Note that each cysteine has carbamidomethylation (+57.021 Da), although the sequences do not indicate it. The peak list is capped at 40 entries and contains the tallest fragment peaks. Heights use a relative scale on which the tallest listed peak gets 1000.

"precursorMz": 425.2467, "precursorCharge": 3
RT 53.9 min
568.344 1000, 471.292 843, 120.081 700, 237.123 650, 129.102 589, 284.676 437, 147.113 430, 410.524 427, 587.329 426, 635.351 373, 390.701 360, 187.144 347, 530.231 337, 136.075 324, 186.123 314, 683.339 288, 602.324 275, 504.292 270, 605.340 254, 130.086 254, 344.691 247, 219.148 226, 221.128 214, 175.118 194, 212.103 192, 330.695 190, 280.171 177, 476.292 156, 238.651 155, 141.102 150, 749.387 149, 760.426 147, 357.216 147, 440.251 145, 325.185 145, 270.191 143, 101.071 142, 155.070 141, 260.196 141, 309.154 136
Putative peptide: LRSFTTPPNLK - very high
Mods: none
Monoisotopic mass: 1272.7190 Da
Explained intensity: 52%
Bond coverage: 7 of 10
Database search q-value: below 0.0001
Source protein: ClpC (BATR1942_19040, A0ABN3ZFB9)
Protein positions: 404-414
Protein's organism: Bacillus atrophaeus
Precursor neutral mass: 1272.718 Da
Stretches of unproven order: L1-R2, S3-F4, P8-N9
Peaks accounted for: [(147.11, "y1"), (260.20, "y2"), (471.29, "y4"), (568.34, "y5"), (284.68, "y5²⁺"), (270.19, "b2"), (504.29, "b4"), (605.34, "b5"), (129.10, "y1-H2O"), (130.09, "y1-NH3"), (357.22, "y3-NH3"), (587.33, "b5-H2O"), (344.69, "b6-H2O²⁺"), (212.10, "int PN"), (309.15, "int PPN"), (325.19, "int PNL"), (120.08, "imm F")]

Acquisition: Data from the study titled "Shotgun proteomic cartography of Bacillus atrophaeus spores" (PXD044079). Sample organism: Bacillus atrophaeus ATCC 9372. Conditions of this sample: strain: ATCC 9372; material: spores; extract: SDS-PAGE single band, trypsin digest. The proteins had been digested by trypsin. MS instrument: Q Exactive HF.